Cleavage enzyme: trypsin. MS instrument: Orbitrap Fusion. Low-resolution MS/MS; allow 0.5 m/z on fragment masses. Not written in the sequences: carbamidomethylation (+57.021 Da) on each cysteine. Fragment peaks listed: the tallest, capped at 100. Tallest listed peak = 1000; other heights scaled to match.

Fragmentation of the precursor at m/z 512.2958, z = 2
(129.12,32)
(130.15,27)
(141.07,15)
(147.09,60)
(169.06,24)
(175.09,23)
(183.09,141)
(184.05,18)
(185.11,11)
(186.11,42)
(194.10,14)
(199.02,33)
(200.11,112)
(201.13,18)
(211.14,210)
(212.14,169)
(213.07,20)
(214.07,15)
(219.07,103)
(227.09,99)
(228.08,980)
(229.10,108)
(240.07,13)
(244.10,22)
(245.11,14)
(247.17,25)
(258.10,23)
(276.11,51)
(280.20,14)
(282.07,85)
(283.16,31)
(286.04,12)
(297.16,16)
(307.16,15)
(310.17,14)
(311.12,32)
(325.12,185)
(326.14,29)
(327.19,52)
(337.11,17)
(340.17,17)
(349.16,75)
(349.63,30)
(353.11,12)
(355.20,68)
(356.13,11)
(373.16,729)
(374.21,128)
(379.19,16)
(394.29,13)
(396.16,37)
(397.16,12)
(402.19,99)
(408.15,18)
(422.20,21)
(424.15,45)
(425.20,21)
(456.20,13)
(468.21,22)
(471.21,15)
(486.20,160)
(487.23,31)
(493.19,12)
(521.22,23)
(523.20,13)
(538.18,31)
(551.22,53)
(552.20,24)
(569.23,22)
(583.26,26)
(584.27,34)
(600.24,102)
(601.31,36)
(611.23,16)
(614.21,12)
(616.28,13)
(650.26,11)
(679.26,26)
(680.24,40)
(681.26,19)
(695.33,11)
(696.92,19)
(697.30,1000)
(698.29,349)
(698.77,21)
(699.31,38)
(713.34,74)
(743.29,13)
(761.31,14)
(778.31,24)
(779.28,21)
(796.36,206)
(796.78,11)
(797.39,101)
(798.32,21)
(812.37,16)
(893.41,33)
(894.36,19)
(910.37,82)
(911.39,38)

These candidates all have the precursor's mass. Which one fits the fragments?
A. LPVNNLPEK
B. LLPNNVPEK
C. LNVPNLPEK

Chosen: C (LNVPNLPEK).

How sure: 99%
Annotated peaks:
697.30,y6+
228.08,b2+
373.16,y3+
698.29,y6+ M+1
211.14,b2-NH3+
796.36,y7+
486.20,y4+
374.21,y3+ M+1
200.11,a2+
600.24,y5+
910.37,y8+
349.16,y6++
355.20,y3-H2O+
147.09,y1+
327.19,b3+
276.11,y2+
424.15,b4+
680.24,y6-NH3+
911.39,y8+ M+1
396.16,a4+
601.31,y5+ M+1
893.41,y8-NH3+
129.12,y1-H2O+
538.18,b5+
487.23,y4+ M+1
679.26,y6-H2O+
583.26,y5-NH3+
778.31,y7-H2O+
521.22,b5-NH3+
258.10,y2-H2O+
468.21,y4-H2O+
681.26,y6-NH3+ M+1
894.36,y8-NH3+ M+1